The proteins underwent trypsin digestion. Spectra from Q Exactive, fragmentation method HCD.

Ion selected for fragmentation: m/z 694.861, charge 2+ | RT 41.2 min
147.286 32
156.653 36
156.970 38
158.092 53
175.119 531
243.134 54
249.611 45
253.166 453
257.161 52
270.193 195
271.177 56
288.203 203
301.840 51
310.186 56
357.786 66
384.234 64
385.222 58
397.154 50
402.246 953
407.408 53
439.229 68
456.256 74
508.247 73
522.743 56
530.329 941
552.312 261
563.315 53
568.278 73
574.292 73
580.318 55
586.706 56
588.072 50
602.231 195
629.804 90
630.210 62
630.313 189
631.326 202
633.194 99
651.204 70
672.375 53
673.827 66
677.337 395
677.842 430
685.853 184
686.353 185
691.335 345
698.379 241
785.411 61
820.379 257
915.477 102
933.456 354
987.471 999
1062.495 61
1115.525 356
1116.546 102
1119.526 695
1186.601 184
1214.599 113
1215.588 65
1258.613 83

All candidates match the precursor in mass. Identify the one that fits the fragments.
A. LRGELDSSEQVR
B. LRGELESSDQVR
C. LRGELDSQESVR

Answer: B
Ion matches (b and y): 11 for A, 14 for B and 9 for C.

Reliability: 99%
Peak labels: 158.092 is y1-NH3 | 175.119 is y1 | 243.134 is internal EL | 253.166 is b2-NH3 | 257.161 is y2-NH3 | 270.193 is b2 | 310.186 is b3-NH3 | 384.234 is y3-H2O | 385.222 is y3-NH3 | 402.246 is y3 | 439.229 is b4-NH3 | 456.256 is b4 | 522.743 is y9-H2O^2+ | 552.312 is b5-NH3 | 629.804 is y11-NH3^2+ | 685.853 is precursor-H2O^2+ | 686.353 is precursor-NH3^2+ | 691.335 is y6 | 698.379 is b6 | 785.411 is b7 | 820.379 is y7 | 933.456 is y8 | 987.471 is b9 | 1062.495 is y9 | 1115.525 is b10 | 1119.526 is y10 | 1186.601 is a11 | 1214.599 is b11 | 1258.613 is y11-NH3